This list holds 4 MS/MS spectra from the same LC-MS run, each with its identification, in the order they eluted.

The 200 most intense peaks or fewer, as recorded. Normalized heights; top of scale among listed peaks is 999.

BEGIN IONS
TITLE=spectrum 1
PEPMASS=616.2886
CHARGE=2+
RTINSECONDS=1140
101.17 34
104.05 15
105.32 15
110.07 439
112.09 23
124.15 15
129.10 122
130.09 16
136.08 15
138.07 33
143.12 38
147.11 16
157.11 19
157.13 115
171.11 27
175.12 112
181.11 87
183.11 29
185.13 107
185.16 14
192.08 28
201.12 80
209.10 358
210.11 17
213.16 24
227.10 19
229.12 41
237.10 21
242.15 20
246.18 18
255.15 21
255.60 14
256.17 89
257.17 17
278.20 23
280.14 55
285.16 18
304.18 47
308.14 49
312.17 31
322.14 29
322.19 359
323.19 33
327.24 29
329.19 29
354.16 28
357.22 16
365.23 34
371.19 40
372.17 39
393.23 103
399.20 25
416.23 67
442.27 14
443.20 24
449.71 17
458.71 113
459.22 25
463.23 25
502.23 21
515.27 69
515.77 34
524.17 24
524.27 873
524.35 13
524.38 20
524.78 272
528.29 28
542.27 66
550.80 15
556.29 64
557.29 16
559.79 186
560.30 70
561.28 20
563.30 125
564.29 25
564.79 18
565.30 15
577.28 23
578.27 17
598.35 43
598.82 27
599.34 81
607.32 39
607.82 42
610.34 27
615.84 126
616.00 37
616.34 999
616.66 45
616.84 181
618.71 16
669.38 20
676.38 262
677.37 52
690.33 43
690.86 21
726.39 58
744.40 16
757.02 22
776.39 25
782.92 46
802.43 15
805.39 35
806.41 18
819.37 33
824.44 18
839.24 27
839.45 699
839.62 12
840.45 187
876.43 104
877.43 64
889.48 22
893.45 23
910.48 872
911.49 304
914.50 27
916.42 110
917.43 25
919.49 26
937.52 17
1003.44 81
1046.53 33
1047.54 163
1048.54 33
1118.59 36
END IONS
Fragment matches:
175.12: y1 +R
561.28: y4 +EWA
690.33: y5 +E
819.37: y6 +E
916.42: y7 +P
458.71: y7^2+
1003.44: y8 +S
502.23: y8^2+
229.12: b2 +EV
157.11: y1-18
449.71: y7-18^2+
201.12: a2
112.09: imm R-17
917.43: y7 iso1
Call: EVSPEEEWAR
Confidence: highly likely, 90%
Neutral mass: 1230.563 Da
Probable second peptide in the scan: IAHAYLFSGPR [z=2] - b2 185.13, b3 322.19, y3 329.19, b4 393.23, y4 416.23, b5 556.29, y5 563.30, y6 676.38, y7 839.45, y8 910.48, y9 1047.54

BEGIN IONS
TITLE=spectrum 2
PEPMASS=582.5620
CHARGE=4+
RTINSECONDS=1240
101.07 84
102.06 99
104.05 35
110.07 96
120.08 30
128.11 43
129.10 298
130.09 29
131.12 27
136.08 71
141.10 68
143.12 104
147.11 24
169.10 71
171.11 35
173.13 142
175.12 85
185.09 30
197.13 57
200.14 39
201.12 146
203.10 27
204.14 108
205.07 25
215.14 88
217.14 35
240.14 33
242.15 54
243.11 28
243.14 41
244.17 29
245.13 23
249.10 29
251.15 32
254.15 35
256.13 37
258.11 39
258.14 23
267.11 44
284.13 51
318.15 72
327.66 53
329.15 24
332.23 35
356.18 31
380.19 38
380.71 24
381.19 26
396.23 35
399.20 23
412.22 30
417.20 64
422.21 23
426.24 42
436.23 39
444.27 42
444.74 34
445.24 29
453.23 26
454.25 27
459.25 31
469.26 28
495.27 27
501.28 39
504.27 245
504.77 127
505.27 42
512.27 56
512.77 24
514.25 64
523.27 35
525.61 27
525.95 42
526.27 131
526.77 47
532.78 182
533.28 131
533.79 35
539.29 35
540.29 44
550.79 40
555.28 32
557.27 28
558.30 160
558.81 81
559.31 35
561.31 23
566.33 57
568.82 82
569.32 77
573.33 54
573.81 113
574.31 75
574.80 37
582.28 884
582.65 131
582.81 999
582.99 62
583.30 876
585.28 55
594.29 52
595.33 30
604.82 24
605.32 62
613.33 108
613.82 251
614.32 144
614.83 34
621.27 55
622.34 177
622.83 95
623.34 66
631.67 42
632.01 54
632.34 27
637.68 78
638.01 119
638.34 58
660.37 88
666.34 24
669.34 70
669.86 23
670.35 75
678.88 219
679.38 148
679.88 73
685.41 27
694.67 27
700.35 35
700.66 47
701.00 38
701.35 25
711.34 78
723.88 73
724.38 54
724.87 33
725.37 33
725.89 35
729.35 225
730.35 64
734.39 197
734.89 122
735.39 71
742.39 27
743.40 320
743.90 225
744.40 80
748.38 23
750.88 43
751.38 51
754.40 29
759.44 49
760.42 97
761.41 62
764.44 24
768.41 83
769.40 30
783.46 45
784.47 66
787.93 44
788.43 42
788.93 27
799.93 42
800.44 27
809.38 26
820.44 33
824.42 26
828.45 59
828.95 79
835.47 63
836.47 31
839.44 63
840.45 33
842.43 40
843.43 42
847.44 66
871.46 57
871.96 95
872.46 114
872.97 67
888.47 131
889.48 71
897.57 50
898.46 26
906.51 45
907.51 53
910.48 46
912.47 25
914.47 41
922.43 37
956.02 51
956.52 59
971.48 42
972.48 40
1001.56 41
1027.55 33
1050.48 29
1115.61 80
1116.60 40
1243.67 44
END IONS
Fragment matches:
147.11: y1 +K
204.14: y2 +G
332.23: y3 +K
566.33: y5 +SF
760.42: y7 +GH
380.71: y7^2+
888.47: y8 +Q
444.74: y8^2+
1001.56: y9 +I
501.28: y9^2+
1115.61: y10 +N
558.30: y10^2+
1243.67: y11 +Q
622.34: y11^2+
678.88: y12^2+ +I
743.40: y13^2+ +E
828.45: y15^2+ +GI
871.96: y16^2+ +S
956.02: y18^2+ +PA
637.68: y18^3+
201.12: b2 +VT
417.20: b4 +TD
514.25: b5 +P
585.28: b6 +A
729.35: b8 +SG
842.43: b9 +I
971.48: b10 +E
129.10: y1-18
130.09: y1-17
871.46: y8-17
436.23: y8-17^2+
613.33: y11-18^2+
613.82: y11-17^2+
734.39: y13-18^2+
399.20: b4-18
711.34: b8-18
824.42: b9-18
173.13: a2
701.35: a8
141.10: internal PA-28
143.12: internal GI-28
169.10: internal PA
171.11: internal GI
185.09: internal TT-18
203.10: internal TT
215.14: internal IE-28
242.15: internal IQ
243.11: internal QN
243.14: internal IE
256.13: internal PAS
284.13: internal DPA
426.24: internal PASGI
555.28: internal PASGIE
101.07: imm Q
102.06: imm E
110.07: imm H
120.08: imm F
445.24: y8^2+ iso1
558.81: y10^2+ iso1
559.31: y10^2+ iso2
622.83: y11^2+ iso1
623.34: y11^2+ iso2
638.01: y18^3+ iso1
679.38: y12^2+ iso1
679.88: y12^2+ iso2
730.35: b8 iso1
734.89: y13-18^2+ iso1
735.39: y13-18^2+ iso2
743.90: y13^2+ iso1
744.40: y13^2+ iso2
828.95: y15^2+ iso1
843.43: b9 iso1
872.46: y16^2+ iso1
889.48: y8 iso1
956.52: y18^2+ iso1
972.48: b10 iso1
1116.60: y10 iso1
Call: VTTDPASGIEIQNIQGHSFKGK
Confidence: almost certain, 99%
Neutral mass: 2326.219 Da

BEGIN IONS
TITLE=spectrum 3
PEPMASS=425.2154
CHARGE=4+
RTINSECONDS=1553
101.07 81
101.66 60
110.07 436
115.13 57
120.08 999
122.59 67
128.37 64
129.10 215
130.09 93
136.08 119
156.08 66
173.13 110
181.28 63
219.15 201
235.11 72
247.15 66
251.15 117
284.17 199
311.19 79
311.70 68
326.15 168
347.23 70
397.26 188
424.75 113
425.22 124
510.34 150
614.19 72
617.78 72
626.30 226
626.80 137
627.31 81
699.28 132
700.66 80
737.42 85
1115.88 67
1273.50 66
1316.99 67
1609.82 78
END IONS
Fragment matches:
284.17: y2 +HK
397.26: y3 +L
510.34: y4 +I
626.30: y10^2+
247.15: b2 +VF
129.10: y1-18
130.09: y1-17
311.19: y5-17^2+
617.78: y10-17^2+
219.15: a2
425.22: parent^4+
235.11: internal FS
251.15: internal IH
101.07: imm Q
110.07: imm H
120.08: imm F
626.80: y10^2+ iso1
Call: VFSIHDMDDQILHK
Confidence: highly likely, 90%
Neutral mass: 1696.832 Da

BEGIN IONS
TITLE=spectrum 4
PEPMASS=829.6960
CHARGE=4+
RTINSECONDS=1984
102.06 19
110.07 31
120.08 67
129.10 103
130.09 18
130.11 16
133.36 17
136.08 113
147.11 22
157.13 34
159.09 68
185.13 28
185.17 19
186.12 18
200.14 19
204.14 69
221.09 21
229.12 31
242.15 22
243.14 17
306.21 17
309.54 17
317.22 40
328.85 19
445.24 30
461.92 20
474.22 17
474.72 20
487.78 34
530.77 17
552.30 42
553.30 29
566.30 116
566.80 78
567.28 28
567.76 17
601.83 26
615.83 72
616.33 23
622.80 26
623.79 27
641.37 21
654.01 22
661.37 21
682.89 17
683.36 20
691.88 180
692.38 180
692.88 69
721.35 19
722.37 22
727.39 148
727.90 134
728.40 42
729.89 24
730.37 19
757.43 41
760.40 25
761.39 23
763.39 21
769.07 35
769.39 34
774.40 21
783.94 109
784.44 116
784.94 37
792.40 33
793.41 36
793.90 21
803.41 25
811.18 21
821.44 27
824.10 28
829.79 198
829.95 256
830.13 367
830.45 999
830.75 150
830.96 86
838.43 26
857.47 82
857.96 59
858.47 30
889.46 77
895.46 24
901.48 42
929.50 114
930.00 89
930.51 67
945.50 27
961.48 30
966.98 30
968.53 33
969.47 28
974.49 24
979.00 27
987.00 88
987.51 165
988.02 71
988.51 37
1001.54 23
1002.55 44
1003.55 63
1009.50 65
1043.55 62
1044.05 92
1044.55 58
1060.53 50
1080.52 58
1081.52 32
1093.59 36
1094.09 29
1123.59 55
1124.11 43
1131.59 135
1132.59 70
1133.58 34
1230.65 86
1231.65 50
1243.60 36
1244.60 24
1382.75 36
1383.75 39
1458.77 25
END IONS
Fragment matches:
147.11: y1 +K
204.14: y2 +G
317.22: y3 +L
1382.75: y14
691.88: y14^2+
727.39: y15^2+ +A
783.94: y16^2+ +L
857.47: y17^2+ +F
929.50: y19^2+ +GS
987.00: y20^2+ +D
1043.55: y21^2+ +L
221.09: b2 +YG
889.46: b8
445.24: b8^2+
1002.55: b9 +I
1131.59: b10 +E
566.30: b10^2+
1230.65: b11 +V
615.83: b11^2+
1458.77: b13 +LD
729.89: b13^2+
129.10: y1-18
130.09: y1-17
186.12: y2-18
968.53: y10-17
683.36: y14-17^2+
793.41: b15-17^2+
157.13: internal LA-28
185.13: internal LA
229.12: internal EV
242.15: internal QI
243.14: internal IE
102.06: imm E
120.08: imm F
136.08: imm Y
130.11: y1-18 iso1
616.33: b11^2+ iso1
692.38: y14^2+ iso1
692.88: y14^2+ iso2
727.90: y15^2+ iso1
728.40: y15^2+ iso2
784.44: y16^2+ iso1
930.00: y19^2+ iso1
930.51: y19^2+ iso2
987.51: y20^2+ iso1
988.02: y20^2+ iso2
1044.05: y21^2+ iso1
1044.55: y21^2+ iso2
1132.59: b10 iso1
1231.65: b11 iso1
1383.75: y14 iso1
Call: YGVLRGDQIEVLDGSFLAPGSRPNGEVTALGK
Confidence: highly likely, 90%
Neutral mass: 3314.755 Da

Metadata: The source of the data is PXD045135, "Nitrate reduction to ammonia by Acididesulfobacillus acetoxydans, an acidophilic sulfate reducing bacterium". The analysed material came from Acididesulfobacillus acetoxydans. Sample conditions: strain: DSM 29876; material: cells; medium: anoxic basal medium with glycerol and yeast extract; time: mid-exponential phase; treatment: nitrate as electron acceptor (20 mM nitrate). Proteins were cut into peptides with trypsin. The spectra come from Orbitrap Exploris 480, and fragmentation was by HCD.